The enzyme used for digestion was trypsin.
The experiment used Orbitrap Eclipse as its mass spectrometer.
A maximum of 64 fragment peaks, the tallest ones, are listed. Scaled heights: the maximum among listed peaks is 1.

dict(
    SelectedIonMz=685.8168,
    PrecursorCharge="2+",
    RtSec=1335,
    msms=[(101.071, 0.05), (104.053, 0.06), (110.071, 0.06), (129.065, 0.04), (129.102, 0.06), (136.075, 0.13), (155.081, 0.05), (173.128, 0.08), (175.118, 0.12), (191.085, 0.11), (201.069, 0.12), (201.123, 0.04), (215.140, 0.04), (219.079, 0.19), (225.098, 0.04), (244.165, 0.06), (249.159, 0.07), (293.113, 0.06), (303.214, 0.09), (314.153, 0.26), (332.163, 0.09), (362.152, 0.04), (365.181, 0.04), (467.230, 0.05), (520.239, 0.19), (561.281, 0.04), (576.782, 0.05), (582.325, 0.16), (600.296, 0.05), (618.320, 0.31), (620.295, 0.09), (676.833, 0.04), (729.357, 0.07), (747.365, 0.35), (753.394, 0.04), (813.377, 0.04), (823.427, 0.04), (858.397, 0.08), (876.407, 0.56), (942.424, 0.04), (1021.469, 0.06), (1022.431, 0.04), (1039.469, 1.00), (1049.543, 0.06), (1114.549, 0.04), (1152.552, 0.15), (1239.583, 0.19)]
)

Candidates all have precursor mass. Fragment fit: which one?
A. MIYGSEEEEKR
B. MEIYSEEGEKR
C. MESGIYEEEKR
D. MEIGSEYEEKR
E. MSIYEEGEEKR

Candidate E, MSIYEEGEEKR.

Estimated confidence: 0.99
Peak labels: 1039.469 -> y_8; 876.407 -> y_7; 747.365 -> y_6; 618.320 -> y_5; 314.153 -> b_3-H2O; 219.079 -> b_2; 1239.583 -> y_10; 520.239 -> y_8++; 1152.552 -> y_9; 136.075 -> imm. Y; 175.118 -> y_1; 201.069 -> b_2-H2O; 191.085 -> a_2; 303.214 -> y_2; 332.163 -> b_3; 620.295 -> y_10++; 173.128 -> internal-SI-CO; 858.397 -> y_7-H2O; 729.357 -> y_6-H2O; 293.113 -> internal-YE; 104.053 -> imm. M; 576.782 -> y_9++; 201.123 -> internal-SI; 365.181 -> y_6-H2O++